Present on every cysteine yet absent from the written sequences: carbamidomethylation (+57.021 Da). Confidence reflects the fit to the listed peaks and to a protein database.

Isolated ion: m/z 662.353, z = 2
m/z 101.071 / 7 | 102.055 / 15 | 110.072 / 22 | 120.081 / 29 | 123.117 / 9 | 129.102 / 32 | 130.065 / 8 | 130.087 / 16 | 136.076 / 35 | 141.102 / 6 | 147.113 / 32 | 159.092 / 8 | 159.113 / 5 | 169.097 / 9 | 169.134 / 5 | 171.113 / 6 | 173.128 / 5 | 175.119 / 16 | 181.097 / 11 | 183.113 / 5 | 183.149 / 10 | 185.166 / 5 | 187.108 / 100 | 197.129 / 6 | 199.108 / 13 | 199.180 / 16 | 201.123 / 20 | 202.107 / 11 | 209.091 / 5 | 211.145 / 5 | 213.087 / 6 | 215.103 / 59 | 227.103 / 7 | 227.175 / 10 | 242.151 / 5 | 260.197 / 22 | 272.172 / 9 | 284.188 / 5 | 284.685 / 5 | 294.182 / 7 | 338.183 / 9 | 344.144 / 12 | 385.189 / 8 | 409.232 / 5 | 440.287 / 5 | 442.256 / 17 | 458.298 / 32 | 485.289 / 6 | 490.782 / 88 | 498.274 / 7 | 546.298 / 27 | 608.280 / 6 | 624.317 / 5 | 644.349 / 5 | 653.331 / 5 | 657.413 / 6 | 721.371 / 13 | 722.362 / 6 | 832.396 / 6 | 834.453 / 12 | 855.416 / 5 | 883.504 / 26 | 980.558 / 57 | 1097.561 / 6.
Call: DVEPPEHFILK (almost certain)
Modifications: none; Chemical formula: C62H94N14O18; Backbone bonds with an ion: 6 of 10; Protein: Arginase-2, mitochondrial (Arg2, O08691); Residues: 200-210; Protein's organism: Mus musculus; Measured neutral mass: 1322.691 Da
Assignments:
- 102.06: immonium E
- 110.07: immonium H
- 120.08: immonium F
- 129.10: y1-H2O
- 130.09: y1-NH3
- 147.11: y1
- 187.11: a2
- 199.11: internal EP-CO
- 199.18: internal IL-CO
- 209.09: internal EP-H2O
- 215.10: b2
- 227.10: internal EP
- 227.18: internal IL
- 260.20: y2
- 344.14: b3
- 442.26: y7++
- 490.78: y8++
- 546.30: y9-H2O++
- 608.28: internal PPEHF
- 624.32: internal PEHFI
- 657.41: y5
- 721.37: internal PPEHFI
- 883.50: y7
- 980.56: y8

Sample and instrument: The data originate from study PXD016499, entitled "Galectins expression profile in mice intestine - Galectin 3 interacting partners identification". The sample was prepared from Mus musculus. Sample details: strain: C57BL/6; material: jejunum enterocytes. The digestion used trypsin. Spectra were acquired by HCD fragmentation.